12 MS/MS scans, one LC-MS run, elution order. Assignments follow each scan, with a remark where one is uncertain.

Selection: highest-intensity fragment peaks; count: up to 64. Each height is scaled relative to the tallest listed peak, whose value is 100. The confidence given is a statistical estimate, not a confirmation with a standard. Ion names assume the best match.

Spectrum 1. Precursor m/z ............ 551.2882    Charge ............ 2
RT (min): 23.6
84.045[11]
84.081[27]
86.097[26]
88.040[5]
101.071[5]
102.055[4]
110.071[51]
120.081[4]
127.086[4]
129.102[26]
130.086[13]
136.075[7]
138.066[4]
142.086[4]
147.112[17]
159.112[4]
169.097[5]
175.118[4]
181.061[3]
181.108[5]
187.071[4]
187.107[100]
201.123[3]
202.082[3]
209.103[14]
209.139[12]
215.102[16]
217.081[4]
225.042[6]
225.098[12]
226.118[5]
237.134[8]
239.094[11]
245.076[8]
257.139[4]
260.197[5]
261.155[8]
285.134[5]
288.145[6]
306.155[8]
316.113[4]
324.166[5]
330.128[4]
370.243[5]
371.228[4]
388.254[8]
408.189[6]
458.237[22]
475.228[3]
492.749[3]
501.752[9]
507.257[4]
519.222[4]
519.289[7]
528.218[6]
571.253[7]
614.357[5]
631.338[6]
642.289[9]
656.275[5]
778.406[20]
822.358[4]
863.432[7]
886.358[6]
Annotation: 187.107 b2; 110.071 imm(H); 84.081 imm(K-NH3); 129.102 y1-H2O; 86.097 imm(L/I); 458.237 y7++; 778.406 y6; 147.112 y1; 130.086 y1-NH3; 225.098 internal SH; 84.045 imm(Q-NH3); 501.752 y8++; 388.254 y3; 306.155 b3-H2O; 631.338 y5; 528.218 internal HFQD; 324.166 b3; 101.071 imm(Q); 169.097 b2-H2O; 370.243 y3-H2O; 88.040 imm(D); 260.197 y2; 285.134 internal HF; 159.112 a2; 120.081 imm(F); 257.139 internal HF-CO; 371.228 y3-NH3; 492.749 y8-H2O++
Proposed peptide: VSHFQDQLK (prob. 99%)
PTMs: none
Matched intensity: 66%
Measured neutral mass: 1100.562 Da
Order not shown by the fragments: Q5-D6

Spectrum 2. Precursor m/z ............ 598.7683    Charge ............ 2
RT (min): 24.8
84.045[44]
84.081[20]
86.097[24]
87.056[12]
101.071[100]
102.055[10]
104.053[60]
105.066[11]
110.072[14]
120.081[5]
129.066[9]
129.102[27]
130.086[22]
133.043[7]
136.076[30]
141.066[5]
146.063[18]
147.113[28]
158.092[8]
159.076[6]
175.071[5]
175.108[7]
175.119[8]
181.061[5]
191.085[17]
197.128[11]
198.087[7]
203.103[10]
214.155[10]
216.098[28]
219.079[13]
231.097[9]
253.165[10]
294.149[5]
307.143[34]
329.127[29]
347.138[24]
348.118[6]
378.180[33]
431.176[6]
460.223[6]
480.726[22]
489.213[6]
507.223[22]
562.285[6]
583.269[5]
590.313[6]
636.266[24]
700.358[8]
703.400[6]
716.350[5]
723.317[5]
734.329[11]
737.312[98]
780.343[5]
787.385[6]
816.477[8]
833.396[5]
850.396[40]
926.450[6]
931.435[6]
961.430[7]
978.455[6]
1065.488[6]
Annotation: 101.071 imm(Q); 737.312 y6; 104.053 imm(M); 84.045 imm(E-H2O); 850.396 y7; 307.143 y2; 378.180 y3; 329.127 b3-H2O; 216.098 internal SQ; 147.113 y1; 129.102 y1-H2O; 636.266 y5; 347.138 b3; 86.097 imm(L/I); 480.726 y8-H2O++; 507.223 y4; 130.086 y1-NH3; 84.081 imm(K-NH3); 191.085 a2; 219.079 b2; 102.055 imm(E); 203.103 internal TE-CO; 231.097 internal TE; 961.430 y8-NH3; 133.043 imm(C(cam)); 198.087 internal SQ-H2O; 1065.488 y9; 431.176 internal TEEA; 978.455 y8; 489.213 y4-H2O; 460.223 b4
Proposed peptide: MSQITEEAC(cam)K (prob. 99%)
PTMs: carbamidomethylation on C9
Matched intensity: 74%
Protein's organism: Sparus aurata
Measured neutral mass: 1195.522 Da
Order not shown by the fragments: none

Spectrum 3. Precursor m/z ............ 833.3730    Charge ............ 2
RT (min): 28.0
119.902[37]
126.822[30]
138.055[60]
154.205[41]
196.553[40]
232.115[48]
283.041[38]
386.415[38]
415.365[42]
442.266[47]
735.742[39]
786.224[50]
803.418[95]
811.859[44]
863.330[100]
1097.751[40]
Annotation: 863.330 b7; 803.418 y8
Proposed peptide: TRDC(cam)NTDGLVGAAC(cam)R (prob. 60%); or anything else (prob. 40%)
Measured neutral mass: 1664.731 Da

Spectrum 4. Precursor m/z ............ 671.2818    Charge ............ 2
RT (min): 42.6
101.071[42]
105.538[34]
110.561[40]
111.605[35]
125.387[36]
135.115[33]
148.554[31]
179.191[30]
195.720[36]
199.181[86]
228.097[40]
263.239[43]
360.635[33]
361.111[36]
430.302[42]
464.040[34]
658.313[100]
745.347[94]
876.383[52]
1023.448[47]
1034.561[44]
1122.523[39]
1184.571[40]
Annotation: 658.313 y5; 745.347 y6; 876.383 y7; 1023.448 y8; 101.071 imm(Q)
Proposed peptide: GC(cam)TFMSPEEQR (prob. 90%)
PTMs: carbamidomethylation on C2
Matched intensity: 32%
Protein's organism: Sparus aurata
Measured neutral mass: 1340.549 Da
Order not shown by the fragments: G1-T3, P7-R11

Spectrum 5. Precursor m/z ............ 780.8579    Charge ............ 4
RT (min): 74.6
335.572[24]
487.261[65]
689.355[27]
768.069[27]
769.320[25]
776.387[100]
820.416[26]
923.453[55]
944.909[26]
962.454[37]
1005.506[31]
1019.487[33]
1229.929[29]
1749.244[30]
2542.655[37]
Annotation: 776.387 y8; 487.261 y5; 923.453 y9; 962.454 b9; 689.355 y7
Proposed peptide: VAIHDSAHMPQDYSTTPGGTMFSTTPGGTR (prob. 60%); or anything else (prob. 40%)
Measured neutral mass: 3119.402 Da

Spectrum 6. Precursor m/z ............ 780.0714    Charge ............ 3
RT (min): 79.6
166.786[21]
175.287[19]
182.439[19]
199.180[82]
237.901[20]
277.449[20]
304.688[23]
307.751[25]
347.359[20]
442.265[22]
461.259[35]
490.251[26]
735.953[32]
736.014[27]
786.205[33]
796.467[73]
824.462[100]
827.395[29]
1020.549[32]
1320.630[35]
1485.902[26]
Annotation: 824.462 b8; 796.467 a8; 1320.630 y11; 461.259 b9++; 490.251 y4
Proposed peptide: GSEVVRPVPPPEEQVFTVDEK (prob. 60%); or anything else (prob. 40%)
Measured neutral mass: 2337.192 Da

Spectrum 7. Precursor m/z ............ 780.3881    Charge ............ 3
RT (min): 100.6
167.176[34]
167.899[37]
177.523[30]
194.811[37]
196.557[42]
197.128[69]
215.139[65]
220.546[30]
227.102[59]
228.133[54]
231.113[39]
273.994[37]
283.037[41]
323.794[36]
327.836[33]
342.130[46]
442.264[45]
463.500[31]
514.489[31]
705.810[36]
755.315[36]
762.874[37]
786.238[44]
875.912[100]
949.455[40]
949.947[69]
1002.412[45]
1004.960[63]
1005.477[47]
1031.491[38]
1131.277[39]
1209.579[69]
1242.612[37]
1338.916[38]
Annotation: 875.912 y15++; 197.128 b2-H2O; 1209.579 y10; 215.139 b2; 1004.960 y17-NH3++; 342.130 internal PED; 442.264 b4; 949.455 y16++; 1031.491 b9; 762.874 y13++
Proposed peptide: ITVQFPEDTVSDVTQNRFDK (prob. 90%)
PTMs: none
Matched intensity: 37%
Protein's organism: Sparus aurata
Measured neutral mass: 2338.142 Da
Order not shown by the fragments: I1-T2, V3-Q4, P6-E7, D8-T9, S11-K20

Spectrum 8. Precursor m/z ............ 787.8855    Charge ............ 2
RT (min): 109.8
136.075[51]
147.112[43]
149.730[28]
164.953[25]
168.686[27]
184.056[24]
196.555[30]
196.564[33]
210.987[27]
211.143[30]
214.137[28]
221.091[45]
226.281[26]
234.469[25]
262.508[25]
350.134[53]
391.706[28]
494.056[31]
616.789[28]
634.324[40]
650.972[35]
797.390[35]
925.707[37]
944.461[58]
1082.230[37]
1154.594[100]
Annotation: 1154.594 y10; 944.461 y8; 350.134 b3; 136.075 imm(Y); 221.091 b2; 634.324 y6; 797.390 y7; 211.143 internal PL
Proposed peptide: YGEAPLFYAYAPGR (prob. 90%)
PTMs: none
Matched intensity: 43%
Protein's organism: Sparus aurata
Measured neutral mass: 1573.756 Da
Order not shown by the fragments: Y1-G2, P5-L6, A9-R14

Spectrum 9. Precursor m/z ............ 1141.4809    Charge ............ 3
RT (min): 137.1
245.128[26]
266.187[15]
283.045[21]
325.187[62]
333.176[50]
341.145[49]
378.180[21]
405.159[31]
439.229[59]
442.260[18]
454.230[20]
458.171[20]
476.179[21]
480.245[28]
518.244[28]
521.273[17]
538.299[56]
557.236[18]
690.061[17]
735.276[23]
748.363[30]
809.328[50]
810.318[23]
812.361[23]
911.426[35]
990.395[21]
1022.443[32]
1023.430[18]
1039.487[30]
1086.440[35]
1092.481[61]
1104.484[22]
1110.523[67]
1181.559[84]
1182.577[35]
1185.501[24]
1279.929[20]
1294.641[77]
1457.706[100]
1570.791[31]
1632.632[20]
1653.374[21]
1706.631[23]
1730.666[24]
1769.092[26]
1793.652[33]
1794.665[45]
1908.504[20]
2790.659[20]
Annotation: 325.187 internal PVQ; 1092.481 b10; 439.229 internal PVQN; 538.299 internal PVQNV; 333.176 y3; 1794.665 y15 13C; 1086.440 y9; 1793.652 y15; 405.159 internal C(cam)PF; 748.363 y7-CH4SO; 518.244 internal C(cam)PFI; 480.245 y4; 1185.501 y10; 812.361 y7; 1706.631 y14; 735.276 b7; 476.179 b5; 458.171 b5-H2O; 557.236 b6-H2O
Proposed peptide: TGAMDVC(cam)PFIPVQNVSMDDC(cam)VNC(cam)ANM(ox)FGEK (prob. 90%)
PTMs: carbamidomethylation on C7, carbamidomethylation on C20, carbamidomethylation on C23 and oxidation on M26
Matched intensity: 40%
Protein's organism: Sparus aurata
Measured neutral mass: 3421.421 Da
Order not shown by the fragments: T1-D5, V6-C7, P8-I10, P11-V15, M17-C20, N22-C23, A24-M26, G28-K30

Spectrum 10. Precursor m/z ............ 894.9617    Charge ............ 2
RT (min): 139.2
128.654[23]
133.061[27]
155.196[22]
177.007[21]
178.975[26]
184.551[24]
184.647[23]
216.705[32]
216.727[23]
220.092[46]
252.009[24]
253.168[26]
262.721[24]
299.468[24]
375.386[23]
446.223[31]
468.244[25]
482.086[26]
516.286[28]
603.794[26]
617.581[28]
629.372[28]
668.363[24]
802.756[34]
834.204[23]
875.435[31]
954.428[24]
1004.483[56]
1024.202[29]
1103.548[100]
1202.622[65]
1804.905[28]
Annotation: 1103.548 y9; 1202.622 y10; 1004.483 y8; 875.435 y7; 629.372 y5; 516.286 y4; 668.363 b7-H2O
Proposed peptide: TSDGLLVVEMDLNLNR (prob. 90%)
PTMs: none
Matched intensity: 33%
Protein's organism: Sparus aurata
Measured neutral mass: 1787.909 Da
Order not shown by the fragments: T1-L6, M10-D11, N13-R16

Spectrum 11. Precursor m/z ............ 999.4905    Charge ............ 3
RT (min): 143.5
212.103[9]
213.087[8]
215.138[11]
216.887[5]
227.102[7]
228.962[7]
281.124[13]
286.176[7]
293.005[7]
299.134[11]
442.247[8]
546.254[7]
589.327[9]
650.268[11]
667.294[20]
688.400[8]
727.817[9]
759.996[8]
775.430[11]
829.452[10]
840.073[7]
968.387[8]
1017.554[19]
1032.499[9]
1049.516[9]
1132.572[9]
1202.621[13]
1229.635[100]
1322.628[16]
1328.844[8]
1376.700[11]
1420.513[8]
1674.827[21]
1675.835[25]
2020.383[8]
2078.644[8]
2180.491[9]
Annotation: 1229.635 y11; 1675.835 y15 13C; 1674.827 y15; 667.294 b6; 1017.554 y9; 1322.628 b12; 281.124 internal PNS-H2O; 775.430 y7; 299.134 internal PNS; 1376.700 y12; 650.268 b6-NH3; 1132.572 y10; 212.103 internal PN; 589.327 y5; 1032.499 b10-NH3; 1049.516 b10; 213.087 internal PD; 688.400 y6; 286.176 internal VSV
Proposed peptide: QGHTGWPVSVIC(cam)PNSFPDIESVTEALR (prob. 90%)
PTMs: carbamidomethylation on C12
Matched intensity: 69%
Protein's organism: Sparus aurata
Measured neutral mass: 2995.450 Da
Order not shown by the fragments: Q1-W6, P7-V10, I11-C12, P13-S15, I19-E20, T23-R27

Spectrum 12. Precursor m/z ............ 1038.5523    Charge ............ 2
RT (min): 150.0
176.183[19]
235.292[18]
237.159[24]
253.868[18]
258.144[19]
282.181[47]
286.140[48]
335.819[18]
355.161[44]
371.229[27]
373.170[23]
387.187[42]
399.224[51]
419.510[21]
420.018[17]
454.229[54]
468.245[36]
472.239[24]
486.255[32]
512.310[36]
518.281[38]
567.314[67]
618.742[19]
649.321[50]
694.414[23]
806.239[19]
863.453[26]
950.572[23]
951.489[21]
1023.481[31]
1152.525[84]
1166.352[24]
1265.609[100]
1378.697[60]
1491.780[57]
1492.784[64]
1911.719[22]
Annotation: 1265.609 y10; 1152.525 y9; 567.314 b6-H2O; 1492.784 y12 13C; 1378.697 y11; 1491.780 y12; 399.224 internal ADVL; 649.321 y5; 286.140 internal VAD; 282.181 b3-H2O; 387.187 y3-H2O; 518.281 y4; 468.245 b5-H2O; 486.255 b5; 1023.481 y8; 371.229 b4; 863.453 y7; 373.170 internal SVAD; 258.144 y2-H2O
Proposed peptide: LSVADVLLLEC(cam)TLMLEEK (prob. 99%)
PTMs: carbamidomethylation on C11
Matched intensity: 67%
Protein's organism: Sparus aurata
Measured neutral mass: 2075.090 Da
Order not shown by the fragments: L1-A4, T12-L13, L15-K18

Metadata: The sample was obtained from Sparus aurata. Recorded for this sample: material: liver; trial: net handling; time: 45 days. Proteolytic enzyme: trypsin. Measured on Q Exactive.